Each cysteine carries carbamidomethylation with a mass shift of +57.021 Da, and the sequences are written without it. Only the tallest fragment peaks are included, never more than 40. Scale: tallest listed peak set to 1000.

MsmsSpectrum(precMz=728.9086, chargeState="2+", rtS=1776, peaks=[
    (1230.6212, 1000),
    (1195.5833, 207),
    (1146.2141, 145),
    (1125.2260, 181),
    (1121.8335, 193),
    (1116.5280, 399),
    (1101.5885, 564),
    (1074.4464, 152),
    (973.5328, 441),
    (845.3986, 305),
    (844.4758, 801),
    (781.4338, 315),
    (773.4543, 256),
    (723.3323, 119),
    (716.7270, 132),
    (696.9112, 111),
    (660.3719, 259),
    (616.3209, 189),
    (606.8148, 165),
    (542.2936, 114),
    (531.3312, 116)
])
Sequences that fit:
#1 LIEQEAIELKDR [firm]
PTMs: none; Chemical formula: C63H109N17O22; Error: +6.4 ppm; Intensity explained: 60%; Bonds covered: 7 of 11
Fragment matches: 531.3312 = y4, 542.2936 = y9-H2O(2+), 606.8148 = y10-H2O(2+), 660.3719 = y5, 773.4543 = y6, 844.4758 = y7, 973.5328 = y8, 1101.5885 = y9, 1230.6212 = y10

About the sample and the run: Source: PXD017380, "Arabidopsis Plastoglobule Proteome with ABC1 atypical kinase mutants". The biological material was derived from Arabidopsis thaliana. Experimental condition: strain: Col-0; time: 2.5 weeks growth; medium: soil, 16 hour photoperiod. The proteins had been digested by trypsin. These spectra were measured on Q Exactive.